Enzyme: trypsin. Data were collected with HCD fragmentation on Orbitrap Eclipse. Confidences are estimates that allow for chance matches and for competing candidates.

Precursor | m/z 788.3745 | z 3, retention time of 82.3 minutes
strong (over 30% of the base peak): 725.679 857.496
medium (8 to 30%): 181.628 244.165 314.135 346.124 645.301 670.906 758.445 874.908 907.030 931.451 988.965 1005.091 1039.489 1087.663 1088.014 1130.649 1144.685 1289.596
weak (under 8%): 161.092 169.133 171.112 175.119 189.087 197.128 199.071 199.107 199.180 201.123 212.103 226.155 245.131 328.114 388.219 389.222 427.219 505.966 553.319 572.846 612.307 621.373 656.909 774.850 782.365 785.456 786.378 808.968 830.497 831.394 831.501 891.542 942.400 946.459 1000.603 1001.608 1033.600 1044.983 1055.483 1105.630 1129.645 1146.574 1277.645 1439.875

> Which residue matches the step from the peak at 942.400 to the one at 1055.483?
The distance between the peaks is 113.083, which fits the residue mass of leucine or isoleucine (L/I), 113.084.

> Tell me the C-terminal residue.
R (arginine).

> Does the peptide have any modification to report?
Yes, the following: carbamidomethylation on C9 and carbamidomethylation on C16.

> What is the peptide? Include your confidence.
STPTDLSLC[Carbamidomethyl]VPHLYSC[Carbamidomethyl]LEDR, probability 99%

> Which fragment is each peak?
  175.119 y1
  942.400 y7
  1055.483 y8
  1289.596 y10
  645.301 y10++
  774.850 y12++
  831.394 y13++
  874.908 y14++
  931.451 y15++
  988.965 y16++
  1039.489 y17++
  1088.014 y18++
  725.679 y18+++
  189.087 b2
  161.092 a2
  782.365 prec-H2O+++
  314.135 internal PTD
  427.219 internal PTDL
Likely also present: DTEVEGLSATTLLPK, charge 2, m/z 787.42; its peaks: y2 244.165, b3 346.124, y8 830.497, y10 1000.603, y11 1129.645